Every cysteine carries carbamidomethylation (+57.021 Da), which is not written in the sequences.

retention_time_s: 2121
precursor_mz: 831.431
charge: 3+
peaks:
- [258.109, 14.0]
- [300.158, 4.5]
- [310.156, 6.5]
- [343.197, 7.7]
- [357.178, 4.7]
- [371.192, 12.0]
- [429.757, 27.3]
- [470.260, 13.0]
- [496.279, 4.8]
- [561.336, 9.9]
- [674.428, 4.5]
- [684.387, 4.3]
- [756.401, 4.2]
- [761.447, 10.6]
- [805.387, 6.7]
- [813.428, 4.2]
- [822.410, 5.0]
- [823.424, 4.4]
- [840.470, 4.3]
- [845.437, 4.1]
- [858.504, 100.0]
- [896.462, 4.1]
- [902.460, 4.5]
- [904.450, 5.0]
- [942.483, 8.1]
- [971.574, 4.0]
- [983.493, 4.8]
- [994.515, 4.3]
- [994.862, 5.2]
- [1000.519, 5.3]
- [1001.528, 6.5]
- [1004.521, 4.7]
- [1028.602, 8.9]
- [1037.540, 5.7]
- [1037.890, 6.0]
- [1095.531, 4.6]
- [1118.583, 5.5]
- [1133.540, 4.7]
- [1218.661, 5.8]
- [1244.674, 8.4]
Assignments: {"561.34": "y_5", "674.43": "y_6", "761.45": "y_7", "858.50": "y_8", "429.76": "y_8²⁺", "971.57": "y_9", "1028.60": "y_10", "1244.67": "y_12", "258.11": "b_3", "371.19": "b_4", "470.26": "b_5", "684.39": "b_7", "343.20": "a_4"}
Best hit: ADAIVLTDTSNFDTGLPSITTALR
Assignment confidence: good, 90%
Modified residues: none
Theoretical neutral mass: 2491.2806 Da
Explained intensity: 62%
Backbone bonds with an ion: 11 of 23
Measured neutral mass: 2491.271 Da

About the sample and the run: Taxon: Myxococcus xanthus. Cells with biotin 100 µM and cephalexin 35 µg/ml for 4 h; RIPA lysis, streptavidin bead enrichment, on-bead trypsin digest, C18 desalting; nanoLC C18 40 min gradient, Orbitrap Exploris 480, data-dependent acquisition. Sample details: material: cells; treatment: biotin 100 µM and cephalexin 35 µg/ml; time: 4 h; medium: 1% CTT liquid medium; extract: streptavidin enrichment of biotinylated proteins, on-bead tryptic digest. Digested with trypsin. Instrument: Orbitrap Exploris 480; fragmentation: HCD.